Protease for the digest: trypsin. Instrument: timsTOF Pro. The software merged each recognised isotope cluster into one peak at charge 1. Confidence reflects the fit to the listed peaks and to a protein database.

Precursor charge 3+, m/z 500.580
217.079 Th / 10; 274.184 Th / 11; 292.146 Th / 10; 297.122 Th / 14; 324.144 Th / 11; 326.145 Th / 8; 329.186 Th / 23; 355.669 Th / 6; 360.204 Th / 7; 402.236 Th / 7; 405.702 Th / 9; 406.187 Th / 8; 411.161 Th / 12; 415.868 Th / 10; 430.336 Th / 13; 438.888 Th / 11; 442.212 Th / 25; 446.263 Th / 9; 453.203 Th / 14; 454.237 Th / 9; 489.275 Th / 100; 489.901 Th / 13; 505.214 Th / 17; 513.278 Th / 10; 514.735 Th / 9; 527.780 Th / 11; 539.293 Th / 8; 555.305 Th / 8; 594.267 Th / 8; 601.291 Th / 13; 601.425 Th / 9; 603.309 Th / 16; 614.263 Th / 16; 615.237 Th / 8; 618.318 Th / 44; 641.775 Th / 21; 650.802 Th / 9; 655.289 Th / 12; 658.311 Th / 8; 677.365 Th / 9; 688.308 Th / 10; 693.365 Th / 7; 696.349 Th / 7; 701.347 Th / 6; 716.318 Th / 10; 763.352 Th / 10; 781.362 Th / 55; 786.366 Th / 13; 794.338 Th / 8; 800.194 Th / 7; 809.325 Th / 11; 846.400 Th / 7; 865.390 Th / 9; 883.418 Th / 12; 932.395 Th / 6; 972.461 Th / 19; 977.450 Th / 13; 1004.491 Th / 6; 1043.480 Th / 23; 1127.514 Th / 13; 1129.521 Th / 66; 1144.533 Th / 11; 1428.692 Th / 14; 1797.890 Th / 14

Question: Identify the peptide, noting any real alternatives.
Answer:
- ALWHTGDTESQVR (very strong)

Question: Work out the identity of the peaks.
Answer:
489.275,y4+
1129.521,y10+
781.362,b7+
618.318,y5+
1428.692,y12+
601.291,y5-NH3+
411.161,internal-HTGD
274.184,y2+
763.352,b7-H2O+
658.311,y11++
701.347,y6-H2O+

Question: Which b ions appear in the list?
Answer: b7.